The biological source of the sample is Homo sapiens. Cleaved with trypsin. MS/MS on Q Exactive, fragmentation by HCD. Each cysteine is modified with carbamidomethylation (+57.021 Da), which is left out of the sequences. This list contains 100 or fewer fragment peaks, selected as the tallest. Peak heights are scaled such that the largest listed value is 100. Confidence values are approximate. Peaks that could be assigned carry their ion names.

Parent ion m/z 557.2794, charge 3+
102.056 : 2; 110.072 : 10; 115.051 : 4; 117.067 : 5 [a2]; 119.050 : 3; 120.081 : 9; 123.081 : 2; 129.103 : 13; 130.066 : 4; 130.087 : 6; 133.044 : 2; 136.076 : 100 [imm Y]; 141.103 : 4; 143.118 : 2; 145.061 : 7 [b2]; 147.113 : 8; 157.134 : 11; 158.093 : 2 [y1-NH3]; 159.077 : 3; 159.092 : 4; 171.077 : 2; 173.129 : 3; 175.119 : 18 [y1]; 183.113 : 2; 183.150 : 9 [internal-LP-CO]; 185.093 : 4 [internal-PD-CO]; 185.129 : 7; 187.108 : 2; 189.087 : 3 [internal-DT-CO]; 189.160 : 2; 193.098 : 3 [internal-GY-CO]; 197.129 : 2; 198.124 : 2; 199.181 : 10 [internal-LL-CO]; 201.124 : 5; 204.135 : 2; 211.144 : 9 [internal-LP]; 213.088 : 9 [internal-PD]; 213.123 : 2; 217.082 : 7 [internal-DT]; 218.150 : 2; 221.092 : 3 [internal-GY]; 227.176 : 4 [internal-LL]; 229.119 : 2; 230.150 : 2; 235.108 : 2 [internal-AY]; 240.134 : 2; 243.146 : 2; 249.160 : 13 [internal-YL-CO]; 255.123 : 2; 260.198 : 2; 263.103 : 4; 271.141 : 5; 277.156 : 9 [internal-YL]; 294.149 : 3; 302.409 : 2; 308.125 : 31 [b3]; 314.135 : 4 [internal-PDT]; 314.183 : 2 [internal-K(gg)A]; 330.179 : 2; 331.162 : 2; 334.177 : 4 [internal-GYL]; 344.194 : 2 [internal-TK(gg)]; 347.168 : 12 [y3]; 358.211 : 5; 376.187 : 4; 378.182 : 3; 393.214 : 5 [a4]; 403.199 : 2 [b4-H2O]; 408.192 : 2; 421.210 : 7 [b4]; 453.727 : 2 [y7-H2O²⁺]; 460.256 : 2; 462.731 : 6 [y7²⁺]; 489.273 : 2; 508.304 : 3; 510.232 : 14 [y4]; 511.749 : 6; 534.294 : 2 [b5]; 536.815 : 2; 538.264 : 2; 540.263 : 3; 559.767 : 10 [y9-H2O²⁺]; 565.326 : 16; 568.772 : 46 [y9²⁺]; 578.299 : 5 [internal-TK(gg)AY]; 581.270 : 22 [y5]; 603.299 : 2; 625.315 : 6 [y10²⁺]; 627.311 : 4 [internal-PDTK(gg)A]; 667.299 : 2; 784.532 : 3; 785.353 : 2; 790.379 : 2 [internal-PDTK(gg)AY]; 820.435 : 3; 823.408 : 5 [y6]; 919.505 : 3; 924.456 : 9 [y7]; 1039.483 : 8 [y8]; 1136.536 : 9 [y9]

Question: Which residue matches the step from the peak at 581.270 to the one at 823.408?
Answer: The interval measures 242.138 and matches lysine (K) with a diglycine remnant of ubiquitin, residue mass 242.138.

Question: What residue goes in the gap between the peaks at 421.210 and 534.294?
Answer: Spacing 113.084 -> leucine or isoleucine (L/I), residue mass 113.084.

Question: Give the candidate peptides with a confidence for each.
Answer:
#1 SGYLLPDTK(gg)AYGDR | 99%